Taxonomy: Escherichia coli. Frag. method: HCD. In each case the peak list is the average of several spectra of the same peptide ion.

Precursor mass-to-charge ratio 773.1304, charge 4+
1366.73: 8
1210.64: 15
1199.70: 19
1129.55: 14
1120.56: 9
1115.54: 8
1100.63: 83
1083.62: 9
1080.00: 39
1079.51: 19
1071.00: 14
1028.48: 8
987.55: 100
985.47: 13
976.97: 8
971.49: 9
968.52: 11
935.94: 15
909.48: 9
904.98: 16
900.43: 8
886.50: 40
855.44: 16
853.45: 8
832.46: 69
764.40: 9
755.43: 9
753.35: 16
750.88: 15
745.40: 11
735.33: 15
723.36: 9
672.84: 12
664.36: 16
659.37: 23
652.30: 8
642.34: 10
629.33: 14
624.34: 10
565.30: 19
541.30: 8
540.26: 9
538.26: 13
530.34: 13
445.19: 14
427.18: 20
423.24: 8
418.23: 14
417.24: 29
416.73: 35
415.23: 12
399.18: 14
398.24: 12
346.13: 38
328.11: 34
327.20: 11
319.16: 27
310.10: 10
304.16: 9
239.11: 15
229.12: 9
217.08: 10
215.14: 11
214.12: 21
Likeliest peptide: HTAIDGGTFQNEITDRN(deam)VMGVPAVFVN(deam)GK (prob. 75%); alternatively HTAIDGGTFQN(deam)EITDRNVMGVPAVFVN(deam)GK (prob. 20%)
Localization is not certain.
From protein: Alkyl hydroperoxide reductase subunit F (ahpF, P35340) | Residues: 151-179
Fragment annotation (first sequence):
239.11 b2
319.16 y3
415.23 PAVF internal
416.73 y8^2
418.23 y4
423.24 b4
538.26 b5
565.30 y5
629.33 PAVFVN(deam) internal
652.30 b7
664.36 y6
735.33 b8-H2O
745.40 y14^2
753.35 b8
832.46 y8
900.43 b9
976.97 b18-H2O^2
1028.48 b10
1071.00 b20-H2O^2
1080.00 b20^2
1129.55 b21^2